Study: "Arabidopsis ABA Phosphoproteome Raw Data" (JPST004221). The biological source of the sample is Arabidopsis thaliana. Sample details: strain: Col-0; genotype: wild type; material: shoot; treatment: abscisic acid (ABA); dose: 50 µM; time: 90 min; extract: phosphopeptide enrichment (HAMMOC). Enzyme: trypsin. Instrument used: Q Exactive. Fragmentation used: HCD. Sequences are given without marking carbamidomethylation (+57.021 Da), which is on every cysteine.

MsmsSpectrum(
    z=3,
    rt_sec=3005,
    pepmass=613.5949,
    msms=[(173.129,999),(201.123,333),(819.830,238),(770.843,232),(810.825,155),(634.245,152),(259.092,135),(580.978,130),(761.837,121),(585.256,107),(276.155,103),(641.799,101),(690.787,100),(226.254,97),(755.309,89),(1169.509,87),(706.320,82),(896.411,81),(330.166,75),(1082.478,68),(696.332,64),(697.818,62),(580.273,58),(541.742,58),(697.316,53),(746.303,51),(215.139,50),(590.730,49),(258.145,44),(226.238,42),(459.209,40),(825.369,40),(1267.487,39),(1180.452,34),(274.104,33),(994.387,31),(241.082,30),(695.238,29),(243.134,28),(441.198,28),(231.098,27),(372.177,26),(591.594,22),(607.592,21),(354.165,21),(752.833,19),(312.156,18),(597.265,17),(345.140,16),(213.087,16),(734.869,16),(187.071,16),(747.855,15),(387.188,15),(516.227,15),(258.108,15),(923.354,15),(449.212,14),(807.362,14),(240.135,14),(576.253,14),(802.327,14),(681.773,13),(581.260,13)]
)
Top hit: SLEELSGEAEVS[Phospho]HDEK - confident
Elemental formula: C72H116N19O35P
Calculated mass: 1837.7619 Da
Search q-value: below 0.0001
Precursor neutral mass: 1837.763 Da
Order taken from the database: S1-L2, G7-E8, E10-V11, S12-D14, E15-K16
Labelled peaks: 173.129 (a2), 201.123 (b2), 819.830 (y14++), 770.843 (y14-H3PO4++), 810.825 (y14-H2O++), 634.245 (y11++), 259.092 (internal EE), 585.256 (y11-H3PO4++), 276.155 (y2), 641.799 (y12-H3PO4++), 690.787 (y12++), 755.309 (y13++), 1169.509 (y11-H3PO4), 706.320 (y13-H3PO4++), 896.411 (y8-H3PO4), 330.166 (b3), 1082.478 (y10-H3PO4), 696.332 (y6-H3PO4), 541.742 (y10-H3PO4++), 746.303 (y13-H2O++), 215.139 (internal LE-CO), 590.730 (y10++), 258.145 (y2-H2O), 459.209 (b4), 825.369 (y7-H3PO4), 1267.487 (y11), 1180.452 (y10), 274.104 (internal SGE), 994.387 (y8), 241.082 (internal EE-H2O), 695.238 (y5), 243.134 (internal LE), 441.198 (b4-H2O), 231.098 (internal EE-CO), 372.177 (internal LEE), 607.592 (parent-H2O+++), 354.165 (internal LEE-H2O), 312.156 (b3-H2O), 597.265 (y5-H3PO4), 345.140 (internal SGEA), 187.071 (internal GE), 387.188 (internal ELSG), 258.108 (internal GEA), 923.354 (y7)